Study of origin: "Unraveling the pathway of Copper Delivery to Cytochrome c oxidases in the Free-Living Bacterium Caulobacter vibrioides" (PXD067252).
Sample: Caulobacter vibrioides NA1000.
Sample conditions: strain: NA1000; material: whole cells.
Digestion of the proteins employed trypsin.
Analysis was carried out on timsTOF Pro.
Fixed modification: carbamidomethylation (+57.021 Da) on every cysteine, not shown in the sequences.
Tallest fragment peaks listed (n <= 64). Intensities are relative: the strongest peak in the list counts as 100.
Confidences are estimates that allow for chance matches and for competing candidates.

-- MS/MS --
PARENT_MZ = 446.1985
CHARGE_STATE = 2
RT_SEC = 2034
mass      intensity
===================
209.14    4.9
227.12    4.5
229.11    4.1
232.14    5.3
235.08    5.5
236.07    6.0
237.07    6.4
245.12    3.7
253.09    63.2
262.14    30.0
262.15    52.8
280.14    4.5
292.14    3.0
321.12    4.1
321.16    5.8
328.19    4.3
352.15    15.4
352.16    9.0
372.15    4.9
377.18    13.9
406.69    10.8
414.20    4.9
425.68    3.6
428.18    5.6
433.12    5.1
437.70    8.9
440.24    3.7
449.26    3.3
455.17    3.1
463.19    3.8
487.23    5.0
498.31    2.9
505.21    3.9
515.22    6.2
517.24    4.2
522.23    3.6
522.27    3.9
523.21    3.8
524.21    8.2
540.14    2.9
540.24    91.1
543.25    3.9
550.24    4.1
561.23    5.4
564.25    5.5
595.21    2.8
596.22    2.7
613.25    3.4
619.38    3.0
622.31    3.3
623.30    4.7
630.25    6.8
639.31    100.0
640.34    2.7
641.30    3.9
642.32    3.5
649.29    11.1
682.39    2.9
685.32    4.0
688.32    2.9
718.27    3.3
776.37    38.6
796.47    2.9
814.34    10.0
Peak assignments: 262.15 = y2, 377.18 = y3, 540.24 = y4, 639.31 = y5, 776.37 = y6, 253.09 = b2, 352.16 = b3, 515.22 = b4, 630.25 = b5, 245.12 = y2-NH3, 522.23 = y4-H2O, 523.21 = y4-NH3, 487.23 = a4
Candidate peptides: {"DHVYDSR": "98%"}
Mods: none | Formula: C37H54N12O14 | Error: -6.5 ppm | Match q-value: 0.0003 | From protein: ATP-dependent Clp protease proteolytic subunit (clpP, B8GX16) | Protein positions: 195-201 | Species: Caulobacter vibrioides | Precursor neutral mass: 890.382 Da | Peptide ends: one end was not made by the enzyme